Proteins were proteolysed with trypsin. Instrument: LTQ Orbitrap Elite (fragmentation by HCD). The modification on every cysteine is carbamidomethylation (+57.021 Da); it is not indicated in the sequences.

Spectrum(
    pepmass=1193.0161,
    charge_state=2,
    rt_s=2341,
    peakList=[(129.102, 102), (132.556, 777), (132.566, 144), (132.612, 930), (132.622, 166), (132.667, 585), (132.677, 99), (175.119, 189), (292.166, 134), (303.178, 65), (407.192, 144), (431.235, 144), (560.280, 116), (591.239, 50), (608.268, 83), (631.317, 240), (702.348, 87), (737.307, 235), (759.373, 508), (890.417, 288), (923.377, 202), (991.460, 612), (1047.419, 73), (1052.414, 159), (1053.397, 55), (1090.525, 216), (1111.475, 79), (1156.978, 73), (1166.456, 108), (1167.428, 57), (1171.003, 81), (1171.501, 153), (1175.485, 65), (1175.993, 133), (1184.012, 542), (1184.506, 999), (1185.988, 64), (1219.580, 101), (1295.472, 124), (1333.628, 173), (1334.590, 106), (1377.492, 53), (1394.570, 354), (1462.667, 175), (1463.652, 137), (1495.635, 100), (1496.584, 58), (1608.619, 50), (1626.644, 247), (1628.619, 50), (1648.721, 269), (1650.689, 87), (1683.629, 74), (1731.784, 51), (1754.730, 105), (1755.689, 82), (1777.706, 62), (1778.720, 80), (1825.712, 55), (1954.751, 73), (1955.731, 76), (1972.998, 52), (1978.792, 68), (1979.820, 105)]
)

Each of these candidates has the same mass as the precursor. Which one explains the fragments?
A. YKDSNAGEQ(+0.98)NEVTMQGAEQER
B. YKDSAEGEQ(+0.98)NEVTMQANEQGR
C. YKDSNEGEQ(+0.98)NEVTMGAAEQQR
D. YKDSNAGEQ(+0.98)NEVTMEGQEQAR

Which one? C, YKDSNEGEQ(+0.98)NEVTMGAAEQQR.

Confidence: 0.95
Ions assigned: 175.119 [y1+], 292.166 [b2+], 303.178 [y2+], 407.192 [b3+], 431.235 [y3+], 560.280 [y4+], 591.239 [b5-NH3+], 608.268 [b5+], 631.317 [y5+], 702.348 [y6+], 737.307 [b6+], 759.373 [y7+], 890.417 [y8+], 923.377 [b8+], 991.460 [y9+], 1052.414 [b9+], 1090.525 [y10+], 1111.475 [y20++], 1166.456 [b10+], 1184.012 [parent-H2O++], 1184.506 [parent-NH3++], 1219.580 [y11+], 1333.628 [y12+], 1394.570 [b12+], 1462.667 [y13+], 1495.635 [b13+], 1626.644 [b14+], 1648.721 [y15+], 1754.730 [b16+]